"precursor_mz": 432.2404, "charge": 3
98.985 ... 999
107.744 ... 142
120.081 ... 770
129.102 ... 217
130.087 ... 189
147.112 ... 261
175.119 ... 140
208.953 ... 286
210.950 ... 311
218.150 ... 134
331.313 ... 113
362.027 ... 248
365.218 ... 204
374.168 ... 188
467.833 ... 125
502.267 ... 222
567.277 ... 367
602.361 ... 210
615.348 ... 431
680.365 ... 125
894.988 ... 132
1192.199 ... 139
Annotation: 147.11 -> y1 | 218.15 -> y2 | 365.22 -> y3 | 567.28 -> y5 | 680.37 -> y6 | 502.27 -> b4 | 615.35 -> b5 | 129.10 -> y1-H2O | 130.09 -> y1-NH3 | 374.17 -> PEF internal | 120.08 -> immonium F
Possible peptides:
1. KPEFLISDFAK | 0.99
Modified residues: none | Monoisotopic mass: 1293.6969 Da | Error: +1.9 ppm | Share of listed intensity explained: 52% | From protein: Glutathione S-transferase omega-like 2 (ASPBRDRAFT_59296, A0A1L9U5A7) | Protein's organism: Aspergillus brasiliensis

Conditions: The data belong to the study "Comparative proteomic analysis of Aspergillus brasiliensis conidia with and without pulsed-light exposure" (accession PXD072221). Biological source: Aspergillus brasiliensis CBS 101740. Conditions of this sample: strain: CBS 101740; material: conidia; treatment: untreated control; dose: 0 J/cm2. Digestion of the proteins employed trypsin. Run on Q Exactive HF.